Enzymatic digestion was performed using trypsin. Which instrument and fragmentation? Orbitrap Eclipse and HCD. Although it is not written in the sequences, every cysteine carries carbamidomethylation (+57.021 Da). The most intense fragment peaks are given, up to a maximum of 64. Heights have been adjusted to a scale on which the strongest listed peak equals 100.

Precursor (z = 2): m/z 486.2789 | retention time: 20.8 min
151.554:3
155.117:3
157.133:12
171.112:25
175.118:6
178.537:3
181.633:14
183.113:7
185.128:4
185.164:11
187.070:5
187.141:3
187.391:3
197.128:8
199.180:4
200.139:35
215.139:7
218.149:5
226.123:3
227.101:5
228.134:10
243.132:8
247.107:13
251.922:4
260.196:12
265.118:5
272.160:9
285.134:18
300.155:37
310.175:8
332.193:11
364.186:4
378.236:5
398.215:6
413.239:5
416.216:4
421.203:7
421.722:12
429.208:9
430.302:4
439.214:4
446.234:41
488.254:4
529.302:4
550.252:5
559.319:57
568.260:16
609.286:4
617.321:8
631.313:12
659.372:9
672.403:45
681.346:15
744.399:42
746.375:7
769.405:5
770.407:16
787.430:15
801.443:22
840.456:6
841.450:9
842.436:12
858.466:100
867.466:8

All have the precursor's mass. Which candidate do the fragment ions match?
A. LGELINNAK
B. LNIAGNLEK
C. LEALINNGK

A (LGELINNAK). b and y ions with a match: 10 for A, 2 for B and 2 for C.

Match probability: 0.99
Marked peaks: y8 858.466, y5 559.319, y6 672.403, y4 446.234, b3 300.155, y2-H2O 200.139, b2 171.112, y7 801.443, y3 332.193, IN internal 228.134, y4-NH3 429.208, a3 272.160, EL internal 243.132, EL-CO internal 215.139, y8-H2O 840.456, b4 413.239, GE internal 187.070, y2 218.149